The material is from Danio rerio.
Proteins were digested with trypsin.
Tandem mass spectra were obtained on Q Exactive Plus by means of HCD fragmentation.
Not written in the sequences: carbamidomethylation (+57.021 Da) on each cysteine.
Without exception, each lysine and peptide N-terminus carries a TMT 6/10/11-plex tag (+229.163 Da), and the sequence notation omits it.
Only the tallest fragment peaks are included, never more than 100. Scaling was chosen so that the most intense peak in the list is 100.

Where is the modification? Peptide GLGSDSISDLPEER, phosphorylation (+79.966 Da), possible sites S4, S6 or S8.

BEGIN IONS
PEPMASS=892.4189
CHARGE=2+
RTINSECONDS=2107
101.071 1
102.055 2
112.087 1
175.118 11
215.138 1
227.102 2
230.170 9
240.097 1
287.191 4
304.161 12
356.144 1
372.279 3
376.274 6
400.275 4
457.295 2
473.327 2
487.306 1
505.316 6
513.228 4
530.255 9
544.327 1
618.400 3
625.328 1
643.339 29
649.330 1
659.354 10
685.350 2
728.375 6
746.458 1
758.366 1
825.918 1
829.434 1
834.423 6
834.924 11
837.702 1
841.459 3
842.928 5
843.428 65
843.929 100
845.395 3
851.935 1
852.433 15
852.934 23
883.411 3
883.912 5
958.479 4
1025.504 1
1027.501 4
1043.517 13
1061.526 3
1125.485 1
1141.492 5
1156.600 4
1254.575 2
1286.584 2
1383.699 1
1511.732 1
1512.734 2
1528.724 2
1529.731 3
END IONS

The residue carrying it is S6: GLGSDS(+79.97)ISDLPEER. The site that agrees with b(4) at 544.327, b(5) at 659.354 and y(9) at 1125.485 is S6 and not S4. For y(7) at 845.395 and y(8) at 958.479, S6 gives a match and placement on S8 gives none.

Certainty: 99%
Explained peaks: immonium E = 102.055 | immonium R-NH3 = 112.087 | y(1) = 175.118 | int PE = 227.102 | tag ion = 230.170 | b(1) = 287.191 | y(2) = 304.161 | int PEE = 356.144 | a(2) = 372.279 | b(2) = 400.275 | b(3) = 457.295 | y(4)-NH3 = 513.228 | y(4) = 530.255 | b(4) = 544.327 | y(5)-H2O = 625.328 | y(5) = 643.339 | b(5) = 659.354 | b(6)-H3PO4 = 728.375 | y(6) = 758.366 | b(7)-H3PO4 = 841.459 | precursor-H3PO4++ = 843.428 | precursor-H3PO4++ isotope = 843.929 | y(7) = 845.395 | precursor-H2O++ = 883.411 | precursor-H2O++ isotope = 883.912 | y(8) = 958.479 | y(9)-H3PO4 = 1027.501 | b(9)-H3PO4 = 1043.517 | y(9) = 1125.485 | b(9) = 1141.492 | b(10)-H3PO4 = 1156.600 | b(10) = 1254.575 | y(12)-H3PO4 = 1286.584 | b(13)-H3PO4 = 1511.732 | b(13)-H3PO4 isotope = 1512.734